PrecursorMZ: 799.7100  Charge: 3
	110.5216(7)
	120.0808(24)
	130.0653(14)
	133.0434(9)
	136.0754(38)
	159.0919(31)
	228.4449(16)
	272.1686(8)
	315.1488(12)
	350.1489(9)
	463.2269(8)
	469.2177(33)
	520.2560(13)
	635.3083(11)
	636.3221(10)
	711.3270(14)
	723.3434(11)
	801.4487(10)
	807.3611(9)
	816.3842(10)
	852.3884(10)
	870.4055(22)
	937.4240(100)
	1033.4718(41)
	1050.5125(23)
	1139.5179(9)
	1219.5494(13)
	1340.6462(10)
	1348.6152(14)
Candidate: AHLGQESFYWQLPETYQGDK
Confidence: 90%
Chemical formula: C110H153N27O34
Precursor mass error: +0.4 ppm
Explained intensity: 70%
Cleavages seen: 8 of 19
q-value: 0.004
Protein match: Heparan sulfate proteoglycan 2 (Hspg2, F1LTJ5)
Position in protein: 1404-1423
Species: Rattus norvegicus
Termini: one end was not made by the enzyme
Ions assigned: 120.08 [immonium F] | 136.08 [immonium Y] | 159.09 [immonium W] | 350.15 [int. YW] | 469.22 [y8^2] | 636.32 [b6] | 711.33 [y6] | 723.34 [b7] | 852.39 [b8-H2O] | 870.41 [b8] | 937.42 [y8] | 1033.47 [b9] | 1050.51 [y9] | 1219.55 [b10]

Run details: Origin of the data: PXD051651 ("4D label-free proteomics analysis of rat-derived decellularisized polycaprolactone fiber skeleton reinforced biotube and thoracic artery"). The specimen is from Rattus norvegicus. Experimental condition: material: decellularized polycaprolactone fiber reinforced biotube. Enzyme: trypsin. Instrument: Orbitrap Fusion; fragmentation: HCD.